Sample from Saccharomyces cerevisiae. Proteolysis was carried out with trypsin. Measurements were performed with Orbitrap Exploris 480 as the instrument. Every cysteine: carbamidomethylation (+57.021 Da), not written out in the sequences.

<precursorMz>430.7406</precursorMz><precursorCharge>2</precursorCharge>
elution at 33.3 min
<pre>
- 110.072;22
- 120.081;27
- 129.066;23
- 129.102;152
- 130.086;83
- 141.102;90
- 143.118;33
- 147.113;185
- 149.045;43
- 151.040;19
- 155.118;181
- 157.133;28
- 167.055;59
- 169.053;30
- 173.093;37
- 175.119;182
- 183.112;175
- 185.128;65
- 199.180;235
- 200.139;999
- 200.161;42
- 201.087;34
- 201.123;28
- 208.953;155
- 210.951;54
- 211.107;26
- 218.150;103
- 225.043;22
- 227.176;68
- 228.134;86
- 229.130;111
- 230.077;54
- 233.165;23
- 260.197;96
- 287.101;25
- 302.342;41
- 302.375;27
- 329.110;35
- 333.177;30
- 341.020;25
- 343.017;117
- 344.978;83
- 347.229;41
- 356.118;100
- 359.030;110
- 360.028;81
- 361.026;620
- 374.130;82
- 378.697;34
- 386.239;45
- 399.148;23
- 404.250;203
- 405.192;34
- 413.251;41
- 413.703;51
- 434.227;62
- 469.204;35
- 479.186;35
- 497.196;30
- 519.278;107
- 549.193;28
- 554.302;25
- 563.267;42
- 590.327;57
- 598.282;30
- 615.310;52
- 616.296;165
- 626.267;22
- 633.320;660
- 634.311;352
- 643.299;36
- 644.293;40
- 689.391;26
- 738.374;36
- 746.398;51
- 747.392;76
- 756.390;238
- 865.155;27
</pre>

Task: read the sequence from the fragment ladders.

The precursor ion at m/z 430.7406 carries charge 2+, so its neutral mass is 859.467 Da.

With water plus a proton (19.018) as the starting point, the y ladder from the C-terminus reads:
y1 147.113: +128.095 = K
y2 218.150: +71.037 = A
y3 333.177: +115.027 = D
y4 434.227: +101.050 = T
y5 563.267: +129.040 = E
y6 634.311: +71.044 = A
y7 747.392: +113.081 = L/I
Delta (MH+ - last y): 113.08 = L/I

Assigned peptide LLAETDAK, theoretical mass 859.465 Da. The mass differences alone cannot distinguish L from I.

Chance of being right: 0.99
Peaks accounted for:
147.113: y1
218.150: y2
333.177: y3
434.227: y4
563.267: y5
634.311: y6
747.392: y7
227.176: b2
129.102: y1-18
130.086: y1-17
200.139: y2-18
201.123: y2-17
616.296: y6-18
199.180: a2